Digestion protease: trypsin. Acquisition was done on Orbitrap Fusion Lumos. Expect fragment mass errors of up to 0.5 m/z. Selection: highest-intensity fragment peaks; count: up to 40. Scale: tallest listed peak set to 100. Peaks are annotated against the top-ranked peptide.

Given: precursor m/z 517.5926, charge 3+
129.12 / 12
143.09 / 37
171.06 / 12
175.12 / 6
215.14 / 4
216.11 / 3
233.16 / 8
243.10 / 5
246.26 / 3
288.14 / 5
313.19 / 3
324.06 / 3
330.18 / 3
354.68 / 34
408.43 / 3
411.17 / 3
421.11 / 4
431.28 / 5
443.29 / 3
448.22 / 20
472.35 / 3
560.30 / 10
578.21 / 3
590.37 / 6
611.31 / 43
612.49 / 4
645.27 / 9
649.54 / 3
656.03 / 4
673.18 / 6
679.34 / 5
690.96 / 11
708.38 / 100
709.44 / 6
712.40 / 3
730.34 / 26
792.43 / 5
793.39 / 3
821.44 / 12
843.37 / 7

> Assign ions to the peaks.
143.09 a2; 171.06 b2; 175.12 y1; 288.14 y2; 354.68 y5++; 411.17 y6++; 431.28 y3-NH3; 448.22 y3; 590.37 y9++; 611.31 y4; 612.49 y4 13C; 690.96 y11++; 708.38 y5; 709.44 y5 13C; 712.40 b7-H2O; 730.34 b7; 821.44 y6; 843.37 b8

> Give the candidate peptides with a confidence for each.
AVNSKDDLPYC(cam)LR
Posterior probability: 0.99

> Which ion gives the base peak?
The peak at m/z 708.38 is assigned to y5, which represents the last 5 residues (PYCLR), charge 1+.

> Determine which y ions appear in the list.
y1, y2, y3, y4, y5, y6, y9 and y11.

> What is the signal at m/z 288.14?
Ion y2 is the peak at m/z 288.14: the last 2 residues (LR), charge 1+.

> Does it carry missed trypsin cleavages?
Yes: after K5 (1 in all).